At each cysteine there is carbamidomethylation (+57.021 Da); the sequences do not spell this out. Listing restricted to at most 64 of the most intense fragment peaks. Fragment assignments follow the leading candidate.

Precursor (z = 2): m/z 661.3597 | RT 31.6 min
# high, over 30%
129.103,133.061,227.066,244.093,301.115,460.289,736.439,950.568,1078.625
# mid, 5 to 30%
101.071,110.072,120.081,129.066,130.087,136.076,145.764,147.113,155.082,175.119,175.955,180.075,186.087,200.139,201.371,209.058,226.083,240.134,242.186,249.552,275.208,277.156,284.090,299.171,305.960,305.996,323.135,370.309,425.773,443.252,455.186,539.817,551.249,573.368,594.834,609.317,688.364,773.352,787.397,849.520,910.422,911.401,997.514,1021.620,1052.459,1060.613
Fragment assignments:
129.103 → y1-H2O
1078.625 → y10
736.439 → y6
950.568 → y8
244.093 → b2
301.115 → b3
460.289 → y4
227.066 → b2-NH3
849.520 → y7
136.076 → Y immonium
573.368 → y5
147.113 → y1
275.208 → y2
130.087 → y1-NH3
299.171 → internal-IGQ
129.066 → internal-GA
186.087 → internal-QG
226.083 → b2-H2O
284.090 → b3-NH3
455.186 → b5-H2O
1060.613 → y10-H2O
101.071 → Q immonium
539.817 → y10^2+
277.156 → internal-IY
Potential peptides:
1) DQGATIYIGQKK, very strong
Elemental formula: C58H96N16O19 | Calculated monoisotopic mass: 1320.7038 Da | Mass error: +0.8 ppm | Share of listed intensity explained: 68% | Backbone bonds with an ion: 9 of 11 | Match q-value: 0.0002 | Protein match: UDP-N-acetylmuramate--L-alanine ligase (murC, Q181B7) | Residues: 43-54 | Organism: Clostridioides difficile | Measured neutral mass: 1320.705 Da | Order not fixed by the main ion series: D1-Q2, G9-Q10

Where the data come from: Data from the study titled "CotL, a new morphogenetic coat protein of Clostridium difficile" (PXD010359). Sample organism: Clostridioides difficile 630. Protease: trypsin. Acquisition: HCD on Q Exactive HF.